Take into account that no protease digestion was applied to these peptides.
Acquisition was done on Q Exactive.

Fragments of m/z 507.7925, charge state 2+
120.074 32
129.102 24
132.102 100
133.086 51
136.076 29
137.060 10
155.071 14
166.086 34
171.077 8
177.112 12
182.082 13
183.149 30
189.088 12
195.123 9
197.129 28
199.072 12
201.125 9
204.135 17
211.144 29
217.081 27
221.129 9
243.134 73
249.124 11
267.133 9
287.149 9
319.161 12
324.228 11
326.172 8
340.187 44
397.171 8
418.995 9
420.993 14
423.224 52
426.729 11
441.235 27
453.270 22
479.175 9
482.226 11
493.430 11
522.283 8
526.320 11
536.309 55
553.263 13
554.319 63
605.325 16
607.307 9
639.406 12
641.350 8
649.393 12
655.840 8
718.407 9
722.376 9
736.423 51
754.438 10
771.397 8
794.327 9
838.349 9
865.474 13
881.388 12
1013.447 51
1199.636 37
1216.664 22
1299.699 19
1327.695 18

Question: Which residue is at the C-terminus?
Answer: L/I (leucine or isoleucine).

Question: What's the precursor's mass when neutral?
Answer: The value is 1013.570 Da, the product of (m/z − 1.00728) and 2.

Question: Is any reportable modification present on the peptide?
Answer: No, none to report.

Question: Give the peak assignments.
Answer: 132.102 is y1 +L | 211.144 is b2 +LP | 324.228 is b3 +L | 453.270 is b4 +E | 554.319 is b5 +T | 754.438 is b7 +IS | 243.134 is y2-H2O | 536.309 is b5-H2O | 649.393 is b6-H2O | 736.423 is b7-H2O | 865.474 is b8-H2O | 183.149 is a2 | 526.320 is a5 | 340.187 is int PLE | 441.235 is int PLET | 641.350 is int PLETIS

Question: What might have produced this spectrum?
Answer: LPLETISEL
Estimated probability: 0.99